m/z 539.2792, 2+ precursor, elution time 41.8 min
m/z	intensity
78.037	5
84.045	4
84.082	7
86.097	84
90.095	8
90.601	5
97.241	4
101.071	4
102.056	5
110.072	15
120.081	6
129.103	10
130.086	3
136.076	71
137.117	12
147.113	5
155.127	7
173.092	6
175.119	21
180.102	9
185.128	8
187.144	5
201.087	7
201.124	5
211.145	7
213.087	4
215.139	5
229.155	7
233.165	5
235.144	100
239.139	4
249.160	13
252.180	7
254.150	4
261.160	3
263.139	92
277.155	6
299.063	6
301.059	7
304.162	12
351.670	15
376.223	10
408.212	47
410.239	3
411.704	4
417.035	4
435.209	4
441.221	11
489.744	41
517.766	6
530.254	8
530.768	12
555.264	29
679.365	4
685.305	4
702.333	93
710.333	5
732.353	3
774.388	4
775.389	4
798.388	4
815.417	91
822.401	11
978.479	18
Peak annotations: 84.05 (immonium E-18); 86.10 (immonium L/I); 102.06 (immonium E); 110.07 (immonium H); 120.08 (immonium F); 136.08 (immonium Y); 175.12 (y1); 233.17 (int. IF-28); 235.14 (a2); 249.16 (int. YI-28); 261.16 (int. IF); 263.14 (b2); 277.16 (int. YI); 304.16 (y2); 351.67 (y5^2+); 376.22 (b3); 408.21 (y6^2+); 441.22 (y3); 489.74 (y7^2+); 530.77 (p-17^2+); 555.26 (y4); 685.31 (y5-17); 702.33 (y5); 774.39 (b6); 798.39 (y6-17); 815.42 (y6); 978.48 (y7)
Peptide: VYIFNHER
Est. probability: 99%
Chemical formula: C50H72N14O13
Bonds covered: 7 of 7
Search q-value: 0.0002
Organism: Drosophila melanogaster
Measured neutral mass: 1076.544 Da
Order not fixed by the main ion series: none

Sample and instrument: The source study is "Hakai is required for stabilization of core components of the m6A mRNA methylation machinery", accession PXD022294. The sample was obtained from Drosophila melanogaster. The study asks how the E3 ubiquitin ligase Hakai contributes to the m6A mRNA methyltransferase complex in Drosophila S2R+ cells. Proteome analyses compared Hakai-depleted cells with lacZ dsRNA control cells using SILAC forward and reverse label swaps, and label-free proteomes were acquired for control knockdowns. Conditions of this sample: strain: S2R+; material: cells; silac mix: Hakai knockdown (heavy) vs lacZ control knockdown (light), forward. Protein cleavage by trypsin. These are HCD spectra acquired on Q Exactive Plus.